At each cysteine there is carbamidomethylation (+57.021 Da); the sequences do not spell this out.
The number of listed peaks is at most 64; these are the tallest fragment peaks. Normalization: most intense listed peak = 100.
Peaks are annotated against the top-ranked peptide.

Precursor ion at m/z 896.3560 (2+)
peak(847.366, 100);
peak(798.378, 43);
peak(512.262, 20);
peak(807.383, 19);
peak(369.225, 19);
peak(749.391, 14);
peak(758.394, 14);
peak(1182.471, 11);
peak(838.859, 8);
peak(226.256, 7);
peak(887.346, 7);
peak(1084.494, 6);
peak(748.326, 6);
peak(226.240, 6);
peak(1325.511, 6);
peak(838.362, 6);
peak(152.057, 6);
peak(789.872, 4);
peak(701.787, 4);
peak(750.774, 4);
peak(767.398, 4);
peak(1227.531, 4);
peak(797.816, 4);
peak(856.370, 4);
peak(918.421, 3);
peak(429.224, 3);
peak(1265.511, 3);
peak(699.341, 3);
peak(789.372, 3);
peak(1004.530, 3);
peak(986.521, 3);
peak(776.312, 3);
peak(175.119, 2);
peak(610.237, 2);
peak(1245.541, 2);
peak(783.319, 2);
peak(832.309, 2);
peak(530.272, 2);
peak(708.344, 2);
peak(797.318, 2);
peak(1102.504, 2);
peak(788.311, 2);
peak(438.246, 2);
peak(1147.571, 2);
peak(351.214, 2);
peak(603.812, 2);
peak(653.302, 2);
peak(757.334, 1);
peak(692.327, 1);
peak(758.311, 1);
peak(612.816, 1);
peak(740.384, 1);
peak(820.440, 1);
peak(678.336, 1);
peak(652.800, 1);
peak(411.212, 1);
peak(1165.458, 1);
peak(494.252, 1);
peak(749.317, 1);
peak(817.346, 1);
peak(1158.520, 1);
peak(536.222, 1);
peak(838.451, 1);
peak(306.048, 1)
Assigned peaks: 175.119 (y1) | 369.225 (y3) | 536.222 (y4) | 692.327 (y5) | 918.421 (y7) | 1182.471 (y9) | 750.774 (y11^2+) | 832.309 (y12^2+) | 429.224 (b3) | 610.237 (b4) | 351.214 (y3-H2O) | 438.246 (y4-H3PO4) | 820.440 (y7-H3PO4) | 1084.494 (y9-H3PO4) | 1165.458 (y9-NH3) | 1265.511 (y10-H3PO4) | 701.787 (y11-H3PO4^2+) | 783.319 (y12-H3PO4^2+) | 411.212 (b3-H2O) | 512.262 (b4-H3PO4) | 776.312 (b6-H3PO4) | 1158.520 (b9-H3PO4) | 1325.511 (b10-H3PO4) | 847.366 (precursor-H3PO4^2+) | 887.346 (precursor-H2O^2+)
Proposed peptides:
#1 KYHT(+79.97)PS(+79.97)PERS(+79.97)PPR (confidence 0.99)
PTMs: phosphorylation on T4, phosphorylation on S6 and phosphorylation on S10; Chemical formula: C68H109N22O29P3; Matched intensity: 53%; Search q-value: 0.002; Observed mass: 1790.697 Da; Order not shown by the fragments: P5-S6, P7-E8

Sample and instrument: The sample analysed here came from Arabidopsis thaliana. The digesting enzyme was trypsin. Fragment spectra were generated by HCD and measured on Q Exactive.